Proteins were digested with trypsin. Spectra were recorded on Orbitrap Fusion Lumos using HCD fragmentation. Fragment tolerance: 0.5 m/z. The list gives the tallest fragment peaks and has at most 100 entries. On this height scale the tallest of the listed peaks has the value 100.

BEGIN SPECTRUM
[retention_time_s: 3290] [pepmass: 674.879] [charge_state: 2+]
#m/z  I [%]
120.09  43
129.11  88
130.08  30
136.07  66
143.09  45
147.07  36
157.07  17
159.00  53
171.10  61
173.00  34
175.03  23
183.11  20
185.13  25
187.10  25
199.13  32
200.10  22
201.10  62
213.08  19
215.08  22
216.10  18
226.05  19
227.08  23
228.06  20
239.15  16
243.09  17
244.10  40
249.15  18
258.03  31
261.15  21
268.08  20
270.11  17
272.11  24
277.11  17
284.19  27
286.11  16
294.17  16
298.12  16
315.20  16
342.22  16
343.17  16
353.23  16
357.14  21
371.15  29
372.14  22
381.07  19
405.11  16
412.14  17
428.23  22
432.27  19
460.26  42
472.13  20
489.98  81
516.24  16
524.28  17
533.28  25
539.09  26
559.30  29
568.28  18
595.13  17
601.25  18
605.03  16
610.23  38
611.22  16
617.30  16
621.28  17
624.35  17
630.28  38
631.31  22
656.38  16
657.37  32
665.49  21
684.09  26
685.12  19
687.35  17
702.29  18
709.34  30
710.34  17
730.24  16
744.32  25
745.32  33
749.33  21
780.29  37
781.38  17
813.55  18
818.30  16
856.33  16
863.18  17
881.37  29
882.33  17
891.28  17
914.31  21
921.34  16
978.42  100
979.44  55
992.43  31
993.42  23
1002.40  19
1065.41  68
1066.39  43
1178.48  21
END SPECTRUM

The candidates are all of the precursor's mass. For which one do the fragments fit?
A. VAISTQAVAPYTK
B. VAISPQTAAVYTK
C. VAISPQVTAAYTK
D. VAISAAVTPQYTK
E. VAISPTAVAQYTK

(E)

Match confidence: near certain
Assignments: 978.42 y9, 129.11 y1-H2O, 489.98 y9++, 1065.41 y10, 136.07 immonium Y, 171.10 b2, 979.44 y9 13C, 143.09 a2, 1066.39 y10 13C, 610.23 y5, 780.29 y7, 147.07 y1, 709.34 y6, 881.37 y8, 371.15 b4, 284.19 b3, 539.09 y4, 533.28 y10++, 1178.48 y11, 710.34 y6 13C, 781.38 y7 13C, 882.33 y8 13C, 611.22 y5 13C, 353.23 b4-H2O